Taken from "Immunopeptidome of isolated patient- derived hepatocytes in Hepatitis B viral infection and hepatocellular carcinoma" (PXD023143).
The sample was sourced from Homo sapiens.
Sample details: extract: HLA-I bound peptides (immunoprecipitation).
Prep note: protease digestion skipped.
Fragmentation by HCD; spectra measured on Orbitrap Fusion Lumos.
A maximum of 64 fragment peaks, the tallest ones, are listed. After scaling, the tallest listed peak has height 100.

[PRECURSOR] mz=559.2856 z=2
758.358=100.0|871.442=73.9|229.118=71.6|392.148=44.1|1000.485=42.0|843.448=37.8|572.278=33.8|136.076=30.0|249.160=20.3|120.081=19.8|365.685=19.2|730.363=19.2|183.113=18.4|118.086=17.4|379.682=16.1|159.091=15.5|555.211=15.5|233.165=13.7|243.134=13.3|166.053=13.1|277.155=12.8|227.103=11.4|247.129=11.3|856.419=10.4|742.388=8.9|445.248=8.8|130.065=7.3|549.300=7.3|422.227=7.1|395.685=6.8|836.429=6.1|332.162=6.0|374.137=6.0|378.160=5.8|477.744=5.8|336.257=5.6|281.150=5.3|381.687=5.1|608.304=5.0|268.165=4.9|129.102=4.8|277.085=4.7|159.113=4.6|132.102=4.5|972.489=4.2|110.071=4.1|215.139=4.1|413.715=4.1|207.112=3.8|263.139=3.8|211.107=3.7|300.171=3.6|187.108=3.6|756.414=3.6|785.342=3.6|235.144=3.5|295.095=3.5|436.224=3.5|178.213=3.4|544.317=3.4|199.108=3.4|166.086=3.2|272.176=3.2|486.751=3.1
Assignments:
* 758.36 = b6
* 871.44 = b7
* 229.12 = y2-H2O
* 1000.49 = b8
* 843.45 = a7
* 572.28 = b5
* 730.36 = a6
* 118.09 = y1
* 379.68 = b6^2
* 159.09 = imm. W
* 243.13 = IE internal
* 247.13 = y2
* 972.49 = a8
* 215.14 = IE-CO internal
* 300.17 = WI internal
* 436.22 = b7^2
* 272.18 = WI-CO internal
Leading candidate: DARTQWIEV
Certainty: 0.99
Lower-ranked matches: -
Chemical formula: C49H76N14O16; Theoretical neutral mass: 1116.5564 Da; Precursor mass error: +0.2 ppm; Matched intensity: 54%; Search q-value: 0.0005